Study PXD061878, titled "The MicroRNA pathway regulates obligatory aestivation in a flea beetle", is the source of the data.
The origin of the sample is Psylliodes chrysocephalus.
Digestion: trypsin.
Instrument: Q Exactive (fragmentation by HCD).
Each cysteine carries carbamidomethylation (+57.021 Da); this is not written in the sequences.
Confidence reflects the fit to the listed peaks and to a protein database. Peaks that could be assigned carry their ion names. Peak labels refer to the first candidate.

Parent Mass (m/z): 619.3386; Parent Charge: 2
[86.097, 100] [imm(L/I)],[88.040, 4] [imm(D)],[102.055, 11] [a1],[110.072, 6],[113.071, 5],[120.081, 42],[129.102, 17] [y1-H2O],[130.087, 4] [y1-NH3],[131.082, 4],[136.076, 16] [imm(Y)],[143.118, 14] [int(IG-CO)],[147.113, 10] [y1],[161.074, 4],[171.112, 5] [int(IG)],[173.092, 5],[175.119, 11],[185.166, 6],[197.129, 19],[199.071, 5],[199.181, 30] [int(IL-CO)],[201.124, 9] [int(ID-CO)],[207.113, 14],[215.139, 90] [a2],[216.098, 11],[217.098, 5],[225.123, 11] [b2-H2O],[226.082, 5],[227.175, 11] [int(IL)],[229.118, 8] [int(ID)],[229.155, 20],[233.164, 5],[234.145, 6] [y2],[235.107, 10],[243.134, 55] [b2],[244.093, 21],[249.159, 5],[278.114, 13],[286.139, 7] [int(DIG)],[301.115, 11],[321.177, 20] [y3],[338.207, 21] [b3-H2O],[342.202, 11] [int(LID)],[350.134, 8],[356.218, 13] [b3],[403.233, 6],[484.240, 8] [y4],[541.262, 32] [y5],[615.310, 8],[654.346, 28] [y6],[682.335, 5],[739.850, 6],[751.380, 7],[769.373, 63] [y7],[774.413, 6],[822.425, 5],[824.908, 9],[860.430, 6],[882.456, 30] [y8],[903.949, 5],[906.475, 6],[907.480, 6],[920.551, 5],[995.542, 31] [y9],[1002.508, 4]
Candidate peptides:
1) EILIDIGYSSK	high
Chemical formula: C56H92N12O19
Theoretical neutral mass: 1236.6602 Da
Mass error: +2.0 ppm
Matched intensity: 68%
Bonds covered: 9 of 10
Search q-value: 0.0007
Neutral mass: 1236.663 Da
Order taken from the database: E1-I2